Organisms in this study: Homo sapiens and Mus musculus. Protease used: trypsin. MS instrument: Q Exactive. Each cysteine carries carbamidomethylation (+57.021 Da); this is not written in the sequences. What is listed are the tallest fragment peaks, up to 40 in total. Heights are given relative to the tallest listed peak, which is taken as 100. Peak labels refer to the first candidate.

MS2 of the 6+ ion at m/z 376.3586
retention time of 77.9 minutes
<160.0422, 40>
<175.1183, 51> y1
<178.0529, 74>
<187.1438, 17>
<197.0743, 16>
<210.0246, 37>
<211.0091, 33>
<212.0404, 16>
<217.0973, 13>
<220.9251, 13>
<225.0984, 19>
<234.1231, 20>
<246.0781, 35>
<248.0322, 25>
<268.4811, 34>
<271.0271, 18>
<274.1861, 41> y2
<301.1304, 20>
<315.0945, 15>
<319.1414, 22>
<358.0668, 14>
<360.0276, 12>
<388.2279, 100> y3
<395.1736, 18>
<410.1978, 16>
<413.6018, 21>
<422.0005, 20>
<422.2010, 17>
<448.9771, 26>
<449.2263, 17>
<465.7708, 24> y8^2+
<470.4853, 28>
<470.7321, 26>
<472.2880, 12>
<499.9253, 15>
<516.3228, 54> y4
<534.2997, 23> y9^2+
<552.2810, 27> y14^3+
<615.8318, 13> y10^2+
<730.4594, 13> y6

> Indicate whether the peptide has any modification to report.
No modifications to list.

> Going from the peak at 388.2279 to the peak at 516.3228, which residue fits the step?
That is a gap of 128.0949, so it matches lysine (K) (residue mass 128.0950).

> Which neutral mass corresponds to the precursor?
2252.108 Da, which is the difference m/z − 1.00728 multiplied by 6.

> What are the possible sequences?
LNFSHGTHEYHAETIKNVR (99%)